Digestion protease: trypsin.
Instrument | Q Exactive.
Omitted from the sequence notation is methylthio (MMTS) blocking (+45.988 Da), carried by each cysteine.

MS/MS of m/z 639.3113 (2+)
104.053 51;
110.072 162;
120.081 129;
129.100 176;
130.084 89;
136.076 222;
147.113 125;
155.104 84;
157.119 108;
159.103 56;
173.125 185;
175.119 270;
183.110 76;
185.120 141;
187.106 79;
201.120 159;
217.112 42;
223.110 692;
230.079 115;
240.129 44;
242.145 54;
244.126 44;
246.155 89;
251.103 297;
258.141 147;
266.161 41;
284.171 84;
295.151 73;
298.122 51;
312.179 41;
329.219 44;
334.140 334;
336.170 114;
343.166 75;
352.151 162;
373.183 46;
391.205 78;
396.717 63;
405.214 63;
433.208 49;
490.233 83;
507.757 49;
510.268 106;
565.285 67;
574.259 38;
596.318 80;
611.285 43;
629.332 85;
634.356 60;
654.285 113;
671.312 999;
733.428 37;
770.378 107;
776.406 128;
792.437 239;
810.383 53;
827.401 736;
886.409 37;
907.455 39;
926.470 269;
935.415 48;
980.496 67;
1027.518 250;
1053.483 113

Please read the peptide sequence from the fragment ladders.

In neutral form, the 2+ precursor at m/z 639.3113 has a mass of 1276.608 Da.

Starting from water plus a proton (19.018), the y series reads from the C-terminus:
y1 175.119: +156.101 = R
y2 312.179: +137.060 = H
y4 574.259: +262.080 = a mass that would fit C(+45.99) + L/I, or D + F, or D + M(+15.99), or M + M
y5 671.312: +97.053 = P
y6 770.378: +99.066 = V
y7 827.401: +57.023 = G
y8 926.470: +99.069 = V
y9 1027.518: +101.048 = T
MH+ - last y ion: 250.10 = a mass that would fit S + Y

b series, N-terminal residue first, counted from a proton (1.007):
b2 251.103: +250.096 = a mass that would fit S + Y
b3 352.151: +101.048 = T

Sequence with mass gaps: (250.096 Da)TVGVP(262.080 Da)HR.

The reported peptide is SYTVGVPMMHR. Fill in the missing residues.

250.096 = SY (calculated 250.095)
262.080 = MM (calculated 262.081)
The whole peptide comes to 1276.606 Da, against 1276.608 measured.

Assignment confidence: 0.99
Fragment annotation:
mz,ion
175.12,y1+
312.18,y2+
574.26,y4+
671.31,y5+
770.38,y6+
827.40,y7+
926.47,y8+
1027.52,y9+
251.10,b2+
352.15,b3+
295.15,y2-NH3+
654.29,y5-NH3+
810.38,y7-NH3+
334.14,b3-H2O+
433.21,b4-H2O+
490.23,b5-H2O+
223.11,a2+
104.05,immonium M
110.07,immonium H
136.08,immonium Y